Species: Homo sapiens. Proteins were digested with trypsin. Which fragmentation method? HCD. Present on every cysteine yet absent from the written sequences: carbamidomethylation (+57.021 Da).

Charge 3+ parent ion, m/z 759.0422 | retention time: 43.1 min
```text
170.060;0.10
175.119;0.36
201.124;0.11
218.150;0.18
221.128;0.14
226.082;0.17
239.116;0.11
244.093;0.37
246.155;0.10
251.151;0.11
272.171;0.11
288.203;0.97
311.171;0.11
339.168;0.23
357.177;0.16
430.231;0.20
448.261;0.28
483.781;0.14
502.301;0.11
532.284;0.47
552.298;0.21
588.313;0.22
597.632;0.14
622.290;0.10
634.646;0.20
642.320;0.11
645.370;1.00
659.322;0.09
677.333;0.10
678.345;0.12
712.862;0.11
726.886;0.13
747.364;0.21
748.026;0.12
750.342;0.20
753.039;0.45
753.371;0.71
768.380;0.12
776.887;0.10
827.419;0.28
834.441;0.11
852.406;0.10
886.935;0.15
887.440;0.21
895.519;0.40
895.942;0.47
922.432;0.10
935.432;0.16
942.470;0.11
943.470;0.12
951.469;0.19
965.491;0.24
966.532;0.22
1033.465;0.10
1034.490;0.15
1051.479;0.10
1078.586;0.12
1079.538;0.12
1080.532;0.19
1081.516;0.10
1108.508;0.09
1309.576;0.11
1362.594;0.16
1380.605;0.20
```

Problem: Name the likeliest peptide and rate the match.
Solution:
#1 ENLQHTQAEEEAHLLTQQR - 0.99

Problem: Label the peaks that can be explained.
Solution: 645.370 [y5]; 753.371 [precursor-NH3+++]; 532.284 [y4]; 895.942 [y15++]; 753.039 [precursor-H2O+++]; 895.519 [y7]; 244.093 [b2]; 175.119 [y1]; 827.419 [y14++]; 448.261 [y7++]; 339.168 [b3-H2O]; 966.532 [y8]; 887.440 [y15-NH3++]; 1380.605 [b12]; 750.342 [b13-H2O++]; 951.469 [y16-NH3++]; 226.082 [b2-H2O]; 357.177 [b3]; 1362.594 [b12-H2O]; 886.935 [y15-H2O++]; 483.781 [y8++]; 768.380 [y13-NH3++]; 251.151 [int. HL]; 239.116 [int. HT]; 1309.576 [b11]; 712.862 [y12++]; 1033.465 [b9-H2O]; 776.887 [y13++]; 922.432 [b8]; 677.333 [y11++]; 1051.479 [b9]; 622.290 [b5]

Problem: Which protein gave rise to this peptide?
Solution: Serine/threonine-protein kinase TAO3 (TAOK3, Q9H2K8), residues 587 to 605.

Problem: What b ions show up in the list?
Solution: b2, b3, b5, b8, b9, b11 and b12.